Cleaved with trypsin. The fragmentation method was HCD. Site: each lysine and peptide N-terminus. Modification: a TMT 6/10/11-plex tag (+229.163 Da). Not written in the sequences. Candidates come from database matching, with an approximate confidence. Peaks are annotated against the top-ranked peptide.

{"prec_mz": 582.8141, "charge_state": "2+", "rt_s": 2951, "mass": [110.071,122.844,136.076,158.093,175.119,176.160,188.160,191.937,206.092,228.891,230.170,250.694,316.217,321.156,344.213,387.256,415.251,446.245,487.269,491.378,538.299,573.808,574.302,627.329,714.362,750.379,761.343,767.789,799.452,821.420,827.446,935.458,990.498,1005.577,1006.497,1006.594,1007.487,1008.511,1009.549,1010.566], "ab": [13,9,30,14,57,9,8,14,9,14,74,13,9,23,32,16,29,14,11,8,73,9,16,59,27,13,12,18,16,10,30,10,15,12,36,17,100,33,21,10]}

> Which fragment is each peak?
y1 +R 175.119
y4 +SLY 538.299
y6 +PD 750.379
y7 +A 821.420
b1 +N 344.213
b2 +A 415.251
b4 +PD 627.329
b5 +S 714.362
b6 +L 827.446
y1-NH3 158.093
y2-NH3 321.156
a1 316.217
a2 387.256
a6 799.452
parent-H2O(2+) 573.808
parent-NH3(2+) 574.302
immonium Y 136.076
intact tag 230.170

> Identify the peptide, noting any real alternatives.
NAPDSLYR
Estimated probability: 99%

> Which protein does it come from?
Nitroreductase family protein (CYJ91_02120, A0AAP8LWU0), residues 194 to 201 (not unique: other genes encoding it, 3).